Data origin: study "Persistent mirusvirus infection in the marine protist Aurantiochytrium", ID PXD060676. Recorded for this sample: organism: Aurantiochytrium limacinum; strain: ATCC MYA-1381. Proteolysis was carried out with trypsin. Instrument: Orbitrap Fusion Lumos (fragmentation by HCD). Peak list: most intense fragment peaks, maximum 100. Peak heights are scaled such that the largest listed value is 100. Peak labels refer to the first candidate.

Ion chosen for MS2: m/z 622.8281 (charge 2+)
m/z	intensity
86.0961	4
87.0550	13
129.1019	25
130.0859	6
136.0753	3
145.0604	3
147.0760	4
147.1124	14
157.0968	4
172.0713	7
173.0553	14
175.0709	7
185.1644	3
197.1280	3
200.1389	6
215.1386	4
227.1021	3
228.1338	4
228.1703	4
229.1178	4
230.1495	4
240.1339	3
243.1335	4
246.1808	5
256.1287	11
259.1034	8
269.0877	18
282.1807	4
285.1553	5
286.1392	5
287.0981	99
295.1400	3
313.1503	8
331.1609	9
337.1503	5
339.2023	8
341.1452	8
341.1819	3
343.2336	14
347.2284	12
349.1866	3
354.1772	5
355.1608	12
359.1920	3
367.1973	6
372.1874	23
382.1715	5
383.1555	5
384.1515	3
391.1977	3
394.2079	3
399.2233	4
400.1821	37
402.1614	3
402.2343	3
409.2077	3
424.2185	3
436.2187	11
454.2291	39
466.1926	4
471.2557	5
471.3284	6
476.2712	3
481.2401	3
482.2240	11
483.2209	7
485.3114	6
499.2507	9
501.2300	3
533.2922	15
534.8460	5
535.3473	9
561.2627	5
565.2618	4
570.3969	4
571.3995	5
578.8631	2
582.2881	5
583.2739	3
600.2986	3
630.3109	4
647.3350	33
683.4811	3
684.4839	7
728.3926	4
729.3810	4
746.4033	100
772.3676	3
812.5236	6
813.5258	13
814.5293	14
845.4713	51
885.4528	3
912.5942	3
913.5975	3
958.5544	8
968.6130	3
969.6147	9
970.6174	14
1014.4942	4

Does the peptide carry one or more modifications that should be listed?
Yes, list deamidation on Q9.

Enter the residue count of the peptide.
Length: 12 residues.

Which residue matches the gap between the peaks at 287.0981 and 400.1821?
The observed gap, 113.0840, agrees with the residue mass of leucine or isoleucine (L/I), 113.0841.

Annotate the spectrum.
746.4033 -> y7 | 287.0981 -> b3 | 845.4713 -> y8 | 400.1821 -> b4 | 647.3350 -> y6 | 129.1019 -> y1-H2O | 372.1874 -> a4 | 269.0877 -> b3-H2O | 533.2922 -> y5 | 147.1124 -> y1 | 173.0553 -> b2 | 87.0550 -> immonium N | 347.2284 -> y3 | 482.2240 -> b5-NH3 | 499.2507 -> b5 | 259.1034 -> a3 | 958.5544 -> y9 | 172.0713 -> internal-GN | 200.1389 -> internal-NL-CO | 130.0859 -> y1-NH3 | 285.1553 -> internal-GNL | 246.1808 -> y2 | 383.1555 -> b4-NH3 | 471.2557 -> a5 | 382.1715 -> b4-H2O | 729.3810 -> y7-NH3 | 228.1338 -> internal-NL | 630.3109 -> y6-NH3 | 228.1703 -> y2-H2O | 728.3926 -> y7-H2O | 86.0961 -> immonium L/I | 145.0604 -> a2 | 481.2401 -> b5-H2O | 476.2712 -> y4 | 402.1614 -> internal-NGQ(deam)T

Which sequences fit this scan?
{"DGNLVVNGQ(deam)TVK": "near certain, 99%"}